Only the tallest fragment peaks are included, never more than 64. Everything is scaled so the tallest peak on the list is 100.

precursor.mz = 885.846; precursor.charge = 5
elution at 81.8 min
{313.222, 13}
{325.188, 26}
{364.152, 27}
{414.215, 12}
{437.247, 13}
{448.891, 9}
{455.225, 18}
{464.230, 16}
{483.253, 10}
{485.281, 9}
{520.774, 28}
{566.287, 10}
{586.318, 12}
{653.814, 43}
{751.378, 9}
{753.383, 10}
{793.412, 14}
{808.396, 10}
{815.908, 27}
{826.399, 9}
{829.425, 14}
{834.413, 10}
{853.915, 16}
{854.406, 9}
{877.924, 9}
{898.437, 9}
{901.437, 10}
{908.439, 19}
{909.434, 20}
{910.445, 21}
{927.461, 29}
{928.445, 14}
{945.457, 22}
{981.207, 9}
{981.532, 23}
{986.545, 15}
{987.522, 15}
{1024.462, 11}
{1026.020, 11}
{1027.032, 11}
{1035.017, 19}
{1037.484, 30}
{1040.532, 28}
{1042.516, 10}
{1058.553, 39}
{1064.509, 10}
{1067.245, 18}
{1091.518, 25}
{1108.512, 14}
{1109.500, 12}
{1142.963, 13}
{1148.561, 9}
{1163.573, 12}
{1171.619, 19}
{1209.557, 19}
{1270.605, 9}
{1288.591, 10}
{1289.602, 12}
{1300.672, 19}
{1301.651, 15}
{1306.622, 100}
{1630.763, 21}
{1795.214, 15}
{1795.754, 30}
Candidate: IHYLDTTTLIEPAPRYPSPPMGSVSAPNLPTAEDNLEYVR (prob. 90%)
PTMs: none
Monoisotopic mass: 4424.1999 Da
Backbone bonds with an ion: 15 of 39
Order taken from the database: I1-Y3, L4-T8, P12-S18, P19-A26, P27-L29, N35-L36, Y38-R40
Identified fragments: int. PNL (325.19), b(3) (414.22), y(3) (437.25), b(8)-H2O^2 (464.23), b(9)-H2O^2 (520.77), y(4) (566.29), b(10)^2 (586.32), y(11)^2 (653.81), y(6) (793.41), y(14)^2 (815.91), b(7)-H2O (826.40), y(7) (908.44), b(8)-H2O (927.46), b(8) (945.46), b(18)-H2O^2 (1026.02), b(18)^2 (1035.02), y(8) (1037.48), b(29)^3 (1040.53), y(29)^3 (1042.52), b(9) (1058.55), y(9)-NH3 (1091.52), y(9) (1108.51), b(10) (1171.62), y(10) (1209.56), y(11)-H2O (1288.59), y(11)-NH3 (1289.60), b(11) (1300.67), y(11) (1306.62)

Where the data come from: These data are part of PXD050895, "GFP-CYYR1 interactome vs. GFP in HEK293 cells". Species: Homo sapiens. Recorded for this sample: strain: HEK293; material: cell lysate; extract: GFP-Trap affinity pull-down. Proteolysis was carried out with trypsin. The fragmentation method was HCD, and the measurements were made on Q Exactive HF-X.